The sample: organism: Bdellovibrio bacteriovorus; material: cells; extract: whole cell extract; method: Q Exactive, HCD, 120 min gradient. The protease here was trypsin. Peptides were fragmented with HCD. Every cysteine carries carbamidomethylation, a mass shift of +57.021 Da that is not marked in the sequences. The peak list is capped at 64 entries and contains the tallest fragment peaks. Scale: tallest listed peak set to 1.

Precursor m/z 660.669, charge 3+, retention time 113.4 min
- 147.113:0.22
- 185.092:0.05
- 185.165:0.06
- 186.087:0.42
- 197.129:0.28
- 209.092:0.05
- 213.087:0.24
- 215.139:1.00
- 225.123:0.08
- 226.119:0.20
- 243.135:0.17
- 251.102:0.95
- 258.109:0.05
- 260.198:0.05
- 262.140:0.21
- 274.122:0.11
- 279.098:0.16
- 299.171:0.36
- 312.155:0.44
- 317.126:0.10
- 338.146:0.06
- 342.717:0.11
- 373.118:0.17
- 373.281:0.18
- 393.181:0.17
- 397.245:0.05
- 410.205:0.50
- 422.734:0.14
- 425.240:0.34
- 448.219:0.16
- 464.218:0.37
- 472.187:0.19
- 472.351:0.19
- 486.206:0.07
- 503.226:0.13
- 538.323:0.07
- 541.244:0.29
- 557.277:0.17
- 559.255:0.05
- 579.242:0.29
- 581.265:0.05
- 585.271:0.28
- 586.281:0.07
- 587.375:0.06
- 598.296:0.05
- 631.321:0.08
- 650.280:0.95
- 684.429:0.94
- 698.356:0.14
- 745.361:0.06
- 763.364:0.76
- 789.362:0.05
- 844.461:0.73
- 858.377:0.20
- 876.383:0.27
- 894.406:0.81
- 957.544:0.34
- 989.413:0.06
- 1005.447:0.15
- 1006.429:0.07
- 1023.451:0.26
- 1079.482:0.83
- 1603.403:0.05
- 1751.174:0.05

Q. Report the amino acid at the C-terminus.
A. K, that is, lysine.

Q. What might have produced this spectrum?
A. DYNKPGNSFICPDVLIK
ID confidence: firm

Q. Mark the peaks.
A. [(147.113, "y1+"), (251.102, "a2+"), (260.198, "y2+"), (279.098, "b2+"), (312.155, "PDV internal"), (342.717, "y6++"), (373.118, "CPD internal"), (373.281, "y3+"), (422.734, "y7++"), (425.240, "PDVL internal"), (472.187, "CPDV internal"), (472.351, "y4+"), (486.206, "ICPD internal"), (503.226, "b4-H2O+"), (538.323, "PDVLI internal"), (587.375, "y5+"), (684.429, "y6+"), (789.362, "b7+"), (844.461, "y7+"), (858.377, "b8-H2O+"), (876.383, "b8+"), (957.544, "y8+"), (1005.447, "b9-H2O+"), (1006.429, "b9-NH3+"), (1023.451, "b9+")]

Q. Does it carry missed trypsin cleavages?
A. Zero missed sites.

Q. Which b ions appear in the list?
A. b2, b7, b8 and b9.

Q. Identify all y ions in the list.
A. y1, y2, y3, y4, y5, y6, y7 and y8.

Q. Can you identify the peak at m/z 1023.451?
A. Ion: b9+. m/z: 1023.451. Corresponds to the first 9 residues (DYNKPGNSF), charge 1+.